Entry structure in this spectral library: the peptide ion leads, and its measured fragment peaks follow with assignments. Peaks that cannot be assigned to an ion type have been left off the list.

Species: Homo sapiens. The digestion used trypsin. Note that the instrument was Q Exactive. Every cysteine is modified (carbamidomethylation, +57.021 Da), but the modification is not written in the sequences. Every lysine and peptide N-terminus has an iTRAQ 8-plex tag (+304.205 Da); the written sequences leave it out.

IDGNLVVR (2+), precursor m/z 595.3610
- 158.092=20 y1-NH3
- 175.119=100 y1
- 418.294=39 b1
- 533.323=18 b2
- 657.405=64 y6
- 704.386=21 b4
- 772.432=21 y7
- 817.473=14 b5
Confidence: confident

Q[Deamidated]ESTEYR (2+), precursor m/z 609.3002
- 102.055=16 immonium E
- 112.088=13 immonium R-NH3
- 136.076=44 immonium Y
- 158.092=26 y1-NH3
- 175.119=73 y1
- 321.155=24 y2-NH3
- 338.182=100 y2
- 434.252=47 b1
- 563.295=20 b2
- 655.303=25 y5
- 784.347=24 y6
- 880.416=19 b5
Confidence: confident

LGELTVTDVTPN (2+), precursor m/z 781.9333
- 133.061=11 y1
- 213.087=18 y2-NH3
- 230.114=100 y2
- 331.163=8 y3
- 418.294=19 b1
- 475.319=7 b2
- 604.359=17 b3
- 717.443=13 b4
- 800.479=14 b5-H2O
- 818.491=8 b5
- 1133.636=12 b8
Confidence: confident